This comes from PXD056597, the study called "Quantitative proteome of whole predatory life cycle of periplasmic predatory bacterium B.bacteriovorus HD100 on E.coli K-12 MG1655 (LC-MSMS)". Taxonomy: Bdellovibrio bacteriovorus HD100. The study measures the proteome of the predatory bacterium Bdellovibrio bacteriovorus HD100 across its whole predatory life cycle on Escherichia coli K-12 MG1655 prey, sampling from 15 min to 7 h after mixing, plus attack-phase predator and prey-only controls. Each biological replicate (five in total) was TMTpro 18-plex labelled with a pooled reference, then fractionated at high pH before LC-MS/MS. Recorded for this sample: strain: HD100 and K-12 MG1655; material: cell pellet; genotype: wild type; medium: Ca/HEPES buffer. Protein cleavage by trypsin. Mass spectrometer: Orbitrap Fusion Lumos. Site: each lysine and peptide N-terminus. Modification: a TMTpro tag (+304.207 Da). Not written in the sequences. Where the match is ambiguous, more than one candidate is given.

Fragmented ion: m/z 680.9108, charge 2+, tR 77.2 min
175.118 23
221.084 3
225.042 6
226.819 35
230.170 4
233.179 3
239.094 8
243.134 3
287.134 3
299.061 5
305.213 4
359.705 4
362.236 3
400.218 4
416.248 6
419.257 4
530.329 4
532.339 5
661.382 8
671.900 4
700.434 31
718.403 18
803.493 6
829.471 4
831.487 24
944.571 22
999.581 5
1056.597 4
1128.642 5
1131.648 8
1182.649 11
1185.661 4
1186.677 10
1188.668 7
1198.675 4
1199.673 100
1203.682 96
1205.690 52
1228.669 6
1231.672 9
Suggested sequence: GGLEGLLIER
Reliability: 0.99
Other contenders: none found
Molecular formula: C54[13C]7H106N14[15N]2O18 | Monoisotopic mass: 1359.8047 Da | Precursor error: +1.8 ppm | Intensity explained: 30% | Cleavages seen: 8 of 9 | Protein: Rhodanese domain-containing protein (Bd0460, Q6MQK6) | Location: 100-109 | Organism: Bdellovibrio bacteriovorus | Neutral mass: 1359.807 Da
Peak assignments: 700.434 -> y6 | 831.487 -> b6 | 175.118 -> y1 | 944.571 -> b7 | 718.403 -> b5 | 661.382 -> b4 | 803.493 -> a6 | 999.581 -> y9 | 532.339 -> b3 | 419.257 -> b2 | 400.218 -> y3-17 | 530.329 -> y4 | 305.213 -> cleaved tag | 829.471 -> y7 | 671.900 -> precursor-18^2 | 287.134 -> y2-17 | 362.236 -> b1